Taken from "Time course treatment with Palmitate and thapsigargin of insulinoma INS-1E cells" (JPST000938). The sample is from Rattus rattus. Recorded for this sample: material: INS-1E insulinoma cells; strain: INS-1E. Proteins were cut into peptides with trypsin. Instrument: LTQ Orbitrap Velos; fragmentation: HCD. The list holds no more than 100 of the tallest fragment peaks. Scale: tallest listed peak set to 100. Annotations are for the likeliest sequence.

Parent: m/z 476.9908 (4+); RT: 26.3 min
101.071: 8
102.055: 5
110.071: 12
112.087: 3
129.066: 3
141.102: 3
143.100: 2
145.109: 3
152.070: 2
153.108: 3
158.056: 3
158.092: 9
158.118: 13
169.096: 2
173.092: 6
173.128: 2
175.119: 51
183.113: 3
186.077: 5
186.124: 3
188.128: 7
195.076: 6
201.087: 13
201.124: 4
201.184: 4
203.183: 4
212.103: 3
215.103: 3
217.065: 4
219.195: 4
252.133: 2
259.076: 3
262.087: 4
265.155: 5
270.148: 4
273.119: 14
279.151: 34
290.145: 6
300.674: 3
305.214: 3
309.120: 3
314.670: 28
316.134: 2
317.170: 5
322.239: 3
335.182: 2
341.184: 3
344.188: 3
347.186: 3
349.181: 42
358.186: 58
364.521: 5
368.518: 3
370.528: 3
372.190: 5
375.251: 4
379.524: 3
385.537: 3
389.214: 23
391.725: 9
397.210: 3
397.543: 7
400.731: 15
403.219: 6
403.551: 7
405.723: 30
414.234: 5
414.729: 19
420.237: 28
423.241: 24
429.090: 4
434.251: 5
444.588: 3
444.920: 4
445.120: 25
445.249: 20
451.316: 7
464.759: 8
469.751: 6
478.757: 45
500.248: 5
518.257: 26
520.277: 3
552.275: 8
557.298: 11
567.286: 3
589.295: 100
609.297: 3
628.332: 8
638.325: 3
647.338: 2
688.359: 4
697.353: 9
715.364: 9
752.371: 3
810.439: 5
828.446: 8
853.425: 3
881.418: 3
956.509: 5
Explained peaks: 101.07: imm Q, 102.06: imm E, 110.07: imm H, 112.09: imm R-NH3, 158.09: y(1)-NH3, 173.09: AE-CO internal, 173.13: SI-CO internal, 175.12: y(1), 183.11: SI-H2O internal, 201.09: AE internal, 201.12: SI internal, 215.10: VD internal, 262.09: M[+15.9949]N internal, 270.15: b(2)-H2O^2, 273.12: y(2)-NH3, 279.15: b(2)^2, 290.15: y(2), 305.21: whole tag, 314.67: b(3)^2, 349.18: b(4)-H2O^2, 358.19: b(4)^2, 372.19: y(3)-NH3, 389.21: y(3), 405.72: b(5)-H2O^2, 414.73: b(5)^2, 420.24: b(1), 469.75: b(6)-H2O^2, 478.76: b(6)^2, 500.25: y(4)-H2O, 518.26: y(4), 552.28: b(7)^2, 557.30: b(2), 589.30: y(5), 609.30: b(8)^2, 628.33: b(3), 688.36: y(6), 697.35: b(4)-H2O, 715.36: b(4), 810.44: b(5)-H2O, 828.45: b(5), 956.51: b(6)
Best candidate: [+304.2054]-DHASIQM[+15.9949]NVAEVDR
Conf.: very strong, 99%
Formula: C71[13C]7H129N24[15N]O28S
Precursor error: -1.3 ppm
Matched intensity: 69%
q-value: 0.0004